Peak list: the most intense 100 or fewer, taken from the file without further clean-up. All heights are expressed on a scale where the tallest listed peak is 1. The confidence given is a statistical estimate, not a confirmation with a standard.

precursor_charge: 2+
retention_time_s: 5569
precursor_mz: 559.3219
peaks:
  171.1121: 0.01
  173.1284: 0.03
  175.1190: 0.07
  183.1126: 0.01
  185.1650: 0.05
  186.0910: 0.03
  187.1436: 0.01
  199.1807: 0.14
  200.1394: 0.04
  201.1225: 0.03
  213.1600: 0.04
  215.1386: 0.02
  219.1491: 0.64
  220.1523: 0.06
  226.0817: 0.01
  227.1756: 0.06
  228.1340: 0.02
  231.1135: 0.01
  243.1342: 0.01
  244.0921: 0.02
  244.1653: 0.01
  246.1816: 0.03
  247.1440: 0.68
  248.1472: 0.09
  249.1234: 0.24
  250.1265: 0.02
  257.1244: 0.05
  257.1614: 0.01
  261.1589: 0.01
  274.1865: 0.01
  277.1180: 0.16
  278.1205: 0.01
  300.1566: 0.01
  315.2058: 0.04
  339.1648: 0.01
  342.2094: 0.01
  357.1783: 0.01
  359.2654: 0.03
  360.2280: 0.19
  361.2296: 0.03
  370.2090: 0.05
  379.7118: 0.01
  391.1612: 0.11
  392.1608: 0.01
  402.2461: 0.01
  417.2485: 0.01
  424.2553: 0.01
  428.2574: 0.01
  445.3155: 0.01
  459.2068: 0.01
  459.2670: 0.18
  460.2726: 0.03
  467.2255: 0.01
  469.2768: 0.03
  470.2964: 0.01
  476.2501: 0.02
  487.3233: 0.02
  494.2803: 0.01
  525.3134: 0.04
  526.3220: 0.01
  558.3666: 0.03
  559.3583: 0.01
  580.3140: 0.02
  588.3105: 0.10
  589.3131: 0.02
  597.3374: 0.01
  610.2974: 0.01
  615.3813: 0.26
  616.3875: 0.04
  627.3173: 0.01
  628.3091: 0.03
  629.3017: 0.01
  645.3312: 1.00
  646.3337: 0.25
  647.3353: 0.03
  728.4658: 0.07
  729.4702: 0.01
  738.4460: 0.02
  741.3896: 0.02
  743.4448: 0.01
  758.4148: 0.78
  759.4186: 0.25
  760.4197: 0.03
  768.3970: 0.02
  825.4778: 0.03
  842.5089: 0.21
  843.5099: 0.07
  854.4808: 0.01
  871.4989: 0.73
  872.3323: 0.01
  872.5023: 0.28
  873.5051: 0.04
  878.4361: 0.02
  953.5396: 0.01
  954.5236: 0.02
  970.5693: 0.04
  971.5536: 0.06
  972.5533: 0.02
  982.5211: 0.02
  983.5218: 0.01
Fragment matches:
171.1121 → internal LG
175.1190 → y1
185.1650 → internal VI-CO
199.1807 → internal IL-CO
200.1394 → internal QV-CO
213.1600 → internal VI
219.1491 → a2
220.1523 → a2+i
226.0817 → internal GEG-H2O
227.1756 → internal IL
228.1340 → internal QV
244.0921 → internal GEG
247.1440 → b2
248.1472 → b2+i
257.1614 → y2-NH3
274.1865 → y2
300.1566 → internal LGE
357.1783 → internal LGEG
360.2280 → b3
361.2296 → b3+i
379.7118 → y7²⁺
402.2461 → y3
459.2670 → y4
460.2726 → y4+i
588.3105 → y5
589.3131 → y5+i
627.3173 → y6-H2O
628.3091 → y6-NH3
645.3312 → y6
646.3337 → y6+i
647.3353 → y6+2i
741.3896 → y7-NH3
758.4148 → y7
759.4186 → y7+i
760.4197 → y7+2i
854.4808 → y8-NH3
871.4989 → y8
872.5023 → y8+i
873.5051 → y8+2i
953.5396 → y9-NH3
970.5693 → y9
Ranked matches: {"FVILGEGQVR": "99%"}
Mods: none | Cleavages seen: 9 of 9 | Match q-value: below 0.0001 | Taxon: Aquifex aeolicus | Precursor neutral mass: 1116.629 Da
Likely interfering peptide: FENIGAQLVK/2 at m/z 559.81, with y2 246.1816, b2 277.1180, y3 359.2654, b3 391.1612, y4 487.3233, y6 615.3813, y7 728.4658, y8 842.5089, y9 971.5536

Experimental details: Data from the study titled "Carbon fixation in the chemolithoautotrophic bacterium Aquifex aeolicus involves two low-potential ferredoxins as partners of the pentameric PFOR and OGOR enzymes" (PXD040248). This sample is of Aquifex aeolicus origin. Sample details: strain: VF5; material: cells; medium: SME mineral medium with thiosulfate under H2/CO2; time: late exponential phase; extract: total protein extract (5% SDS), S-Trap digestion. Peptides were generated by digestion with trypsin. Fragmentation by HCD; spectra measured on Q Exactive.